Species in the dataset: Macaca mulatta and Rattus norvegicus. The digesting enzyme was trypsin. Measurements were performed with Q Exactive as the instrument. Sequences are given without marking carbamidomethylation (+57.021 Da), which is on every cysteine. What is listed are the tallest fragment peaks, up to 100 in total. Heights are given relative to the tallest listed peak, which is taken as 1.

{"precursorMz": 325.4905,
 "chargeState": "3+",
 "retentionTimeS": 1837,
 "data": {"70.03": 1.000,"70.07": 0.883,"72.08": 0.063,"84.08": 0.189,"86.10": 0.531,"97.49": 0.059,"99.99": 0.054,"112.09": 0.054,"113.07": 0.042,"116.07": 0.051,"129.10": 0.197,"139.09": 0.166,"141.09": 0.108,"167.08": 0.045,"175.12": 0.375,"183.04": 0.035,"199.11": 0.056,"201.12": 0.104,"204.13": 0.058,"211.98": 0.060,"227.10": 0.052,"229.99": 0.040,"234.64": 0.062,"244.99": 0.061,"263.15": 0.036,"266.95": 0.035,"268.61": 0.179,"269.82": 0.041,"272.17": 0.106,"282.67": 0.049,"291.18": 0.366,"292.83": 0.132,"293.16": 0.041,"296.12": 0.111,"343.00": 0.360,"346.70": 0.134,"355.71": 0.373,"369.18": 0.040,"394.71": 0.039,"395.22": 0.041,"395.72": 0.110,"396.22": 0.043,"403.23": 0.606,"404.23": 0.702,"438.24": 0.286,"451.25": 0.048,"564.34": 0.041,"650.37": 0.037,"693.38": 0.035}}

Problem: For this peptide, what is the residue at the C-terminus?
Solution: Residue: arginine (R).

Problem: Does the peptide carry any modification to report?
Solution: Yes, it bears phosphorylation on S1.

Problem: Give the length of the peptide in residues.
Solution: Residues: 7.

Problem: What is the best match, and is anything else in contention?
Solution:
1. S[+79.9663]PEIHRR, probability 99%

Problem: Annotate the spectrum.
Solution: {"immonium P": 70.07, "y6++": 404.23, "immonium L/I": 86.10, "y1": 175.12, "y5++": 355.71, "y4++": 291.18, "y5-H2O++": 346.70, "prec-H3PO4+++": 292.83, "b3-H3PO4": 296.12, "y6-NH3++": 395.72, "y3++": 234.64, "internal PE-CO": 199.11, "immonium R-NH3": 112.09, "internal PE": 227.10, "y4-NH3++": 282.67, "y3-NH3": 451.25, "b2-H3PO4": 167.08, "y6+++": 269.82, "y4-NH3": 564.34, "y6-H2O++": 395.22, "y5-NH3": 693.38}